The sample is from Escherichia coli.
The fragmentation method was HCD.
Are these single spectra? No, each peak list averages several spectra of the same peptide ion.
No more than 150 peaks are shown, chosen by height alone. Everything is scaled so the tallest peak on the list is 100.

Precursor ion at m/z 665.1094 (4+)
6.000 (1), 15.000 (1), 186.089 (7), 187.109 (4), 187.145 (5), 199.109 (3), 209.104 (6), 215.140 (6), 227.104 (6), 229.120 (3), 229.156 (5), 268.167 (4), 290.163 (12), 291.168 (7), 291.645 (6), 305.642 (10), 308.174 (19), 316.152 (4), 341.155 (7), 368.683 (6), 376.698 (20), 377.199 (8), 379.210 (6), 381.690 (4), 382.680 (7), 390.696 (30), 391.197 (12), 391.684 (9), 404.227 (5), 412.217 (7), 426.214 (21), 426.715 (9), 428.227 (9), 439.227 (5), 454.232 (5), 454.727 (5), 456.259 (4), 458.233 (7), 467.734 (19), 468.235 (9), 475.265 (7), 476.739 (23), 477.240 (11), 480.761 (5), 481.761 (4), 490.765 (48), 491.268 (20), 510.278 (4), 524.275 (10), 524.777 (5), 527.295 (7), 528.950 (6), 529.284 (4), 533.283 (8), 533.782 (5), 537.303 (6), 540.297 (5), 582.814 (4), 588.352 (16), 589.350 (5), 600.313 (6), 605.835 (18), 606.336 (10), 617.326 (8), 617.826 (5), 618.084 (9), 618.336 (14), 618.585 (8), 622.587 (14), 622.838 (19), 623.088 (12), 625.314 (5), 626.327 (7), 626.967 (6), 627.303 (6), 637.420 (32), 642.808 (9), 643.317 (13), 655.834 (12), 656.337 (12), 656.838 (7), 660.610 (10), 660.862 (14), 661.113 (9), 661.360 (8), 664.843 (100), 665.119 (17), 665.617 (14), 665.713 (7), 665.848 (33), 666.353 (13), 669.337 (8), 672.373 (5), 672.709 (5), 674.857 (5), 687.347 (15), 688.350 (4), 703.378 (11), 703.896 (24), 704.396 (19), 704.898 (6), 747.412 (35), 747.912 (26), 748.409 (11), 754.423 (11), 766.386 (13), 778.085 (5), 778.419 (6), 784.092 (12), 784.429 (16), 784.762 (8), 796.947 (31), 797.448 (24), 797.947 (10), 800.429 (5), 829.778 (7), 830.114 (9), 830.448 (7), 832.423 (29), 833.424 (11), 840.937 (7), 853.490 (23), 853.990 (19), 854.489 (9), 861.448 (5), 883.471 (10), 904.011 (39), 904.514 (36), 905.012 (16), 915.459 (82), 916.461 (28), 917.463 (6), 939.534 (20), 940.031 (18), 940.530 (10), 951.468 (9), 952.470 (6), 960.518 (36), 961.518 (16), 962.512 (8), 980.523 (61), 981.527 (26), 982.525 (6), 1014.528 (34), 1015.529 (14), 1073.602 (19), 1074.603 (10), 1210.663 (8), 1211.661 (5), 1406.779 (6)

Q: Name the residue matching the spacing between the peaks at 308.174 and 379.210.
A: Observed difference: 71.036. Matching residue: alanine (A). Residue mass: 71.037.

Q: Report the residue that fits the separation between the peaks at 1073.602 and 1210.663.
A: The gap comes to 137.061. The residue that fits is histidine (H), residue mass 137.059.

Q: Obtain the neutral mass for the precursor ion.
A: Neutral mass: 2656.408 Da; formula: (m/z − 1.00728) × 4.

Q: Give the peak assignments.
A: 187.11 VS internal; 187.15 TL-CO internal; 209.10 HA internal; 215.14 TL internal; 229.12 DL internal; 290.16 b3-H2O; 308.17 b3; 379.21 b4; 381.69 b7-H2O^2+; 390.70 b7^2+; 391.20 b7^2+ 13C; 404.23 y3; 426.21 b8^2+; 426.72 b8^2+ 13C; 458.23 y4-NH3; 467.73 b9-H2O^2+; 468.24 b9-H2O^2+ 13C; 475.27 y4; 476.74 b9^2+; 477.24 b9^2+ 13C; 480.76 y8^2+; 528.95 b15^3+; 529.28 b15^3+ 13C; 533.28 b10^2+; 533.78 b10^2+ 13C; 537.30 y9^2+; 582.81 b11^2+; 588.35 y5; 589.35 y5 13C; 605.84 y10^2+; 606.34 y10^2+ 13C; 617.33 b12-H2O^2+; 617.83 b12-H2O^2+ 13C; 622.59 y22^4+; 622.84 y22^4+ 13C; 623.09 y22^4+ 13C2; 625.31 b6-H2O; 626.33 b12^2+; 643.32 b6; 660.61 p-H2O^4+; 660.86 p-NH3^4+; 661.11 p-NH3^4+ 13C; 661.36 p-NH3^4+ 13C2; 665.12 p^4+; 672.37 y18^3+; 672.71 y18^3+ 13C; 674.86 b13^2+; 703.38 y6; 703.90 y12^2+; 704.40 y12^2+ 13C; 704.90 y12^2+ 13C2; 747.41 y13^2+; 747.91 y13^2+ 13C; 748.41 y13^2+ 13C2; 784.09 y21^3+; 784.43 y21^3+ 13C; 784.76 y21^3+ 13C2; 796.95 y14^2+; 797.45 y14^2+ 13C; 797.95 y14^2+ 13C2; 829.78 y22^3+; 830.11 y22^3+ 13C; 830.45 y22^3+ 13C2; 832.42 y7; 833.42 y7 13C; 853.49 y15^2+; 853.99 y15^2+ 13C; 854.49 y15^2+ 13C2; 904.01 y16^2+; 904.51 y16^2+ 13C; 905.01 y16^2+ 13C2; 939.53 y17^2+; 940.03 y17^2+ 13C; 940.53 y17^2+ 13C2; 960.52 y8; 961.52 y8 13C; 962.51 y8 13C2; 1073.60 y9; 1074.60 y9 13C; 1210.66 y10; 1211.66 y10 13C; 1406.78 y12

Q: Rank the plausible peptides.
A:
1. GLHAYTHATLVSPVHLKEDLAQTR | confident